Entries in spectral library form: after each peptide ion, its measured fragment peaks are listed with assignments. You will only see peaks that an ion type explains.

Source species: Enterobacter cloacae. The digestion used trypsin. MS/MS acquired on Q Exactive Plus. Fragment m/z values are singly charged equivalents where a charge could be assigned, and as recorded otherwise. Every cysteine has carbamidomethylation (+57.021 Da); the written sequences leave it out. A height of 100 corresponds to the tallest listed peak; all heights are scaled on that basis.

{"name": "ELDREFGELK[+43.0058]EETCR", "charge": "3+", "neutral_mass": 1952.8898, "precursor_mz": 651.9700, "peaks": [[175.119, 8.63, "y1+"], [187.072, 4.44, "int GE"], [215.140, 6.29, "a2+"], [225.123, 1.65, "b2-H2O+"], [243.134, 1.74, "b2+"], [300.156, 1.47, "int GEL"], [318.123, 1.82, "y2-NH3+"], [335.151, 6.64, "y2+"], [419.171, 1.61, "y3-NH3+"], [436.198, 23.84, "y3+"], [514.265, 1.50, "b4+"], [547.227, 4.33, "y4-H2O+"], [565.241, 40.72, "y4+"], [625.294, 7.75, "b5-H2O+"], [643.307, 2.90, "b5+"], [676.270, 12.48, "y5-H2O+"], [694.283, 100.00, "y5+"], [772.364, 12.94, "b6-H2O+"], [829.385, 9.18, "b7-H2O+"], [830.367, 6.43, "b7-NH3+"], [847.396, 9.76, "b7+"], [847.880, 3.53, "y13-NH3++"], [848.360, 46.66, "y6-NH3+"], [865.385, 8.94, "y6+"], [948.444, 6.52, "a8+"], [958.428, 29.37, "b8-H2O+"], [961.441, 10.89, "y7-NH3+"], [976.439, 71.78, "b8+"], [1061.528, 5.37, "a9+"], [1071.510, 11.00, "b9-H2O+"], [1089.525, 28.61, "b9+"], [1147.514, 2.63, "y9-NH3+"], [1243.597, 3.15, "b10-NH3+"], [1711.776, 3.07, "y13+"]]}
Certainty: probable, 90%